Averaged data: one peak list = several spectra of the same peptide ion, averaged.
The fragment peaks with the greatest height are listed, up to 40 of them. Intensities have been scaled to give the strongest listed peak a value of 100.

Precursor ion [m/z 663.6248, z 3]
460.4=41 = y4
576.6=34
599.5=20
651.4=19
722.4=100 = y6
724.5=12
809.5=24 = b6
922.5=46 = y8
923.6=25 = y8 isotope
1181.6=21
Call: [Dimethyl]-RK[Dimethyl]ADS[Phospho]DEEAEFDVEGR
Chance of being right: 90%
Calculated monoisotopic mass: 1987.8524 Da

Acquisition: Derived from Arabidopsis thaliana. MS2 fragmentation method: CID. Fragment m/z values are accurate only to about 0.5.